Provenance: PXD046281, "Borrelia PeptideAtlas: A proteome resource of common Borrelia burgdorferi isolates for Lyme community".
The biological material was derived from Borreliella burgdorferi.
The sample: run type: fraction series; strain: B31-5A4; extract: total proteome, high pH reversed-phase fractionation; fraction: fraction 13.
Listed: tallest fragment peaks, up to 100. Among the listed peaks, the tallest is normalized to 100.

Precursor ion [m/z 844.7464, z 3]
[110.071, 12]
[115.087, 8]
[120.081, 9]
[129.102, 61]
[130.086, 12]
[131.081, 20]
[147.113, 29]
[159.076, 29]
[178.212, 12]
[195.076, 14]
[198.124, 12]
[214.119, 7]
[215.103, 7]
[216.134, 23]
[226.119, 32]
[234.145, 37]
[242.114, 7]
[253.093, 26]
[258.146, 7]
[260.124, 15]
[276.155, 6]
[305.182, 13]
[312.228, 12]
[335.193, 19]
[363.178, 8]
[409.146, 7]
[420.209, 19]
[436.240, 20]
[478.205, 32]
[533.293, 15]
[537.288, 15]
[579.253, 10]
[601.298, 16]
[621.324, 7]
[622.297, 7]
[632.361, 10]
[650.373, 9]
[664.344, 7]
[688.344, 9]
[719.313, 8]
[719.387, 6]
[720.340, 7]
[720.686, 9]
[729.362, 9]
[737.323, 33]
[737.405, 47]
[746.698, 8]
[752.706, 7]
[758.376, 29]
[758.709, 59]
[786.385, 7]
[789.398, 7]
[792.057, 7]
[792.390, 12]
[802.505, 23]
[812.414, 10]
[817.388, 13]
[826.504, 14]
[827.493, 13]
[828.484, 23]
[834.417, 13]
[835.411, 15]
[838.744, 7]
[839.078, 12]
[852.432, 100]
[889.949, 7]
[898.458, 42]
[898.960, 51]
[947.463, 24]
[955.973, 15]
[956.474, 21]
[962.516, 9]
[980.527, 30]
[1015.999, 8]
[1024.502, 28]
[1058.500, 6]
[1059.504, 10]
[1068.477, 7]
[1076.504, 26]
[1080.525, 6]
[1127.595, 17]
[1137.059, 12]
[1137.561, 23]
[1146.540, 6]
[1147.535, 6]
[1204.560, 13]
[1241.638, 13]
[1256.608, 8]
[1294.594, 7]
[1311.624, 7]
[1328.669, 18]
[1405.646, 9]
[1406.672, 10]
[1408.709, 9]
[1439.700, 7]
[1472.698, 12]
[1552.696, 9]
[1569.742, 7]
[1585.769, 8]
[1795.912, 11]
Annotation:
| m/z | ion |
|---|---|
| 147.113 | y1 +K |
| 234.145 | y2 +S |
| 335.193 | y3 +T |
| 436.240 | y4 +T |
| 537.288 | y5 +T |
| 650.373 | y6 +L |
| 737.405 | y7 +S |
| 852.432 | y8 +N[+0.9840] |
| 980.527 | y9 +K |
| 1127.595 | y10 +F |
| 1241.638 | y11 +N |
| 621.324 | y11²⁺ |
| 1328.669 | y12 +S |
| 1585.769 | y14 +EQ |
| 1795.912 | y16 +PI |
| 898.458 | y16²⁺ |
| 955.973 | y17²⁺ +D |
| 1024.502 | y18²⁺ +H |
| 1137.059 | y20²⁺ +PQ |
| 758.376 | y20³⁺ |
| 792.057 | y21³⁺ +T |
| 159.076 | b2 +SA |
| 260.124 | b3 +T |
| 622.297 | b6 +PQH |
| 737.323 | b7 +D |
| 947.463 | b9 +PI |
| 1076.504 | b10 +E |
| 1204.560 | b11 +Q |
| 1405.646 | b13 +SN |
| 1552.696 | b14 +F |
| 129.102 | y1-H2O |
| 130.086 | y1-NH3 |
| 216.134 | y2-H2O |
| 632.361 | y6-H2O |
| 834.417 | y8-H2O |
| 835.411 | y8-NH3 |
| 962.516 | y9-H2O |
| 1439.700 | y13-NH3 |
| 889.949 | y16-NH3²⁺ |
| 242.114 | b3-H2O |
| 719.313 | b7-H2O |
| 1058.500 | b10-H2O |
| 131.081 | a2 |
| 838.744 | parent-H2O³⁺ |
| 839.078 | parent-NH3³⁺ |
| 198.124 | int PQ-CO |
| 226.119 | int PQ |
| 253.093 | int HD |
| 363.178 | int PQH |
| 478.205 | int PQHD |
| 688.344 | int PQHDPI |
| 110.071 | immonium H |
| 120.081 | immonium F |
| 758.709 | y20³⁺ 13C |
| 792.390 | y21³⁺ 13C |
| 898.960 | y16²⁺ 13C |
| 956.474 | y17²⁺ 13C |
| 1137.561 | y20²⁺ 13C |
| 1406.672 | b13 13C |
Putative peptide: SATPQHDPIEQSNFKN[+0.9840]SLTTTSK
Match probability: 99%
Lower-ranked matches: none in contention
Mods: deamidation on N16; Chemical formula: C107H170N30O41; Theoretical neutral mass: 2531.2140 Da; Precursor mass error: +1.3 ppm; Matched intensity: 75%; Precursor neutral mass: 2531.217 Da